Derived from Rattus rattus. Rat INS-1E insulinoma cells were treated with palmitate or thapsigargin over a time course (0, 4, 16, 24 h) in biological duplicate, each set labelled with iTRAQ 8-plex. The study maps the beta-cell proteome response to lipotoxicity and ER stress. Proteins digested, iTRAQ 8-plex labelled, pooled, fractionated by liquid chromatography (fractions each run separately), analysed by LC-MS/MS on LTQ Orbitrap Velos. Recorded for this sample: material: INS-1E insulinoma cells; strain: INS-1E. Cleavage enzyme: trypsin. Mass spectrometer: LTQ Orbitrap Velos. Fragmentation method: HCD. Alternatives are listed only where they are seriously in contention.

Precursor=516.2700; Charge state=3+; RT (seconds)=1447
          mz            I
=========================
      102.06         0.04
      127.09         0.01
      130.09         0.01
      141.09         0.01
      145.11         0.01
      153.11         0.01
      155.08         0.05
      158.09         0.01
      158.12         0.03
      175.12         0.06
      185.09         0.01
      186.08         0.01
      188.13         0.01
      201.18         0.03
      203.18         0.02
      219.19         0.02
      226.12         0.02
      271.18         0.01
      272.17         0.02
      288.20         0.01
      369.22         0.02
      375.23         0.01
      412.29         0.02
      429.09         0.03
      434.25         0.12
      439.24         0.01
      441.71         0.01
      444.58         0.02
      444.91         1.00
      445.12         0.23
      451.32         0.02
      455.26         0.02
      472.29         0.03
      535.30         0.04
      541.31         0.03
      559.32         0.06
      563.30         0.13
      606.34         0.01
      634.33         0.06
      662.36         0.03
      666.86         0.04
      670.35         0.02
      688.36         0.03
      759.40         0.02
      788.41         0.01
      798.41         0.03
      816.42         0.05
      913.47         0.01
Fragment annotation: 175.12 [y1 +R], 288.20 [y2 +L], 375.23 [y3 +S], 472.29 [y4 +P], 559.32 [y5 +S], 688.36 [y6 +E], 759.40 [y7 +A], 816.42 [y8 +G], 913.47 [y9 +P], 434.25 [b1 +[+304.2054]-E], 563.30 [b2 +E], 634.33 [b3 +A], 788.41 [b5 +PG], 158.09 [y1-NH3], 271.18 [y2-NH3], 455.26 [y4-NH3], 541.31 [y5-H2O], 670.35 [y6-H2O], 798.41 [y8-H2O], 535.30 [a2], 606.34 [a3], 226.12 [int(APG)], 102.06 [E immonium]
Best hit: [+304.2054]-EEAPGAESPSLR
Probability correct: 0.99
PTMs: an iTRAQ 8-plex tag on the N-terminus
Chemical formula: C58[13C]7H107N18[15N]O24
Monoisotopic mass: 1545.7942 Da
Precursor error: -3.9 ppm
Share of listed intensity explained: 33%
From protein: Transmembrane and ubiquitin-like domain-containing protein 1 (Tmub1, Q53AQ4)
Neutral mass: 1545.788 Da